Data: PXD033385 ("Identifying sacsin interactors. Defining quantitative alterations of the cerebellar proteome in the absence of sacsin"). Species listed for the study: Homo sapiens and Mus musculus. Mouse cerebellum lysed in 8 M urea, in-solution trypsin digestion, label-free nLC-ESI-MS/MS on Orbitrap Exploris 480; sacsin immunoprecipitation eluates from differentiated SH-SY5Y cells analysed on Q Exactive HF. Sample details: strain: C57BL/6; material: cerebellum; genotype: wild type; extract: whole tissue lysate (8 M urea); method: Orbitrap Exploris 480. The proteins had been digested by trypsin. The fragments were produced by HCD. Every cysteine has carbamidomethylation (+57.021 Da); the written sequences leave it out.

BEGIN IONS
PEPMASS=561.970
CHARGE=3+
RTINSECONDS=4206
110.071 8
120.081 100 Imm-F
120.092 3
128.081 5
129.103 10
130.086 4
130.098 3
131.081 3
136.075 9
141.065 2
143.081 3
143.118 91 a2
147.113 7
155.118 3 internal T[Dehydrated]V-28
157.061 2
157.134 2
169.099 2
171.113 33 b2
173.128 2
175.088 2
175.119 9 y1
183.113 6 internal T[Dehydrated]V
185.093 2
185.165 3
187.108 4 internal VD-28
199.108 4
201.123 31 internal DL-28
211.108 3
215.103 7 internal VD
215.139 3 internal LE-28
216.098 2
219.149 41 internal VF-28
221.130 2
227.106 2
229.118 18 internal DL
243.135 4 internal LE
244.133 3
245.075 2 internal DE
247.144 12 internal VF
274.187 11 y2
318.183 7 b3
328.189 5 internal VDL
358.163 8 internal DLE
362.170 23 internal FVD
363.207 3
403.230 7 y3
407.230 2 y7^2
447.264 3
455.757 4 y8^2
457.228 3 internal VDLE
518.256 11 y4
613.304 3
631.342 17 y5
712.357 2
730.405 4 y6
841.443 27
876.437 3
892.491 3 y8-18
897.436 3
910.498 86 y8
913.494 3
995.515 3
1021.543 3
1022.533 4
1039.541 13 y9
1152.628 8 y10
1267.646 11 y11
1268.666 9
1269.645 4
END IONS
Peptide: AVFVDLEPT[Dehydrated]VIDEVR - probable
Calculated monoisotopic mass: 1682.8879 Da; Share of listed intensity explained: 79%; Neutral mass: 1682.888 Da; Order not shown by the fragments: A1-V2